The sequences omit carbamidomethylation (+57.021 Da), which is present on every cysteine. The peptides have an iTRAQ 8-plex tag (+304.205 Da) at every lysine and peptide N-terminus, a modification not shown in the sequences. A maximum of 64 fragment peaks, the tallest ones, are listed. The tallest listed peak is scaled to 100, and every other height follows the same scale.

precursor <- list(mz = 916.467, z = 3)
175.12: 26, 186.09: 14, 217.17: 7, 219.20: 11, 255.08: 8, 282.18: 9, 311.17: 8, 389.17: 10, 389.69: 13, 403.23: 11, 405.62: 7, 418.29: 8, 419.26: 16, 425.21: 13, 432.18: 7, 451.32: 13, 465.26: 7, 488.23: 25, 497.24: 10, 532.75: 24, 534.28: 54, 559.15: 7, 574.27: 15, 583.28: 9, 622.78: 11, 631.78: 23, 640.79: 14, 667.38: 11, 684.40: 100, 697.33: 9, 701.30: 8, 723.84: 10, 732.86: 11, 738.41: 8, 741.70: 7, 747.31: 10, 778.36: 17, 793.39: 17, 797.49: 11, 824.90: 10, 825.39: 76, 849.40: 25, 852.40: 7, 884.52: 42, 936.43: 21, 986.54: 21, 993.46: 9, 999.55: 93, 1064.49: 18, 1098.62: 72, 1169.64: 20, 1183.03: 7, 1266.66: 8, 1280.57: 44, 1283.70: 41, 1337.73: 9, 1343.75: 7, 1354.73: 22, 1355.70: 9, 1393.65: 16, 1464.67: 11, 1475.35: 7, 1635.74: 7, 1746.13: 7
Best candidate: NDPM[Oxidation]ASGATDLANAVDSLPALLDR
Conf.: very high
Modified residues: oxidation on M4
Backbone bonds with an ion: 18 of 23
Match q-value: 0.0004
Protein: Sec1-like protein (PTTT1_LOCUS5415, A0A8J9SEQ2)
Taxon: Phaeodactylum tricornutum
Order not shown by the fragments: P3-M4, T9-D10, P19-L21, L22-D23
Peak annotations: y6 = 684.40; y9 = 999.55; y10 = 1098.62; b2 = 534.28; b10 = 1280.57; y8 = 884.52; y12 = 1283.70; y1 = 175.12; b5 = 849.40; y13 = 1354.73; b6 = 936.43; y11 = 1169.64; b8 = 1064.49; b4 = 778.36; b11 = 1393.65; b1 = 419.26; AN internal = 186.09; b12 = 1464.67; y6-NH3 = 667.38; y3 = 403.23; y7 = 797.49; b7 = 993.46; LPA internal = 282.18; y12-NH3 = 1266.66

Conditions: The material is from Phaeodactylum tricornutum. The diatom Phaeodactylum tricornutum was grown under varying iron levels over a diel cycle, or under short-term nitrogen changes with different nitrogen sources. The proteome and phosphoproteome were profiled with iTRAQ labelling to find phosphorylation changes tied to nutrient status. The enzyme used for digestion was trypsin. Instrument used: LTQ Orbitrap Velos.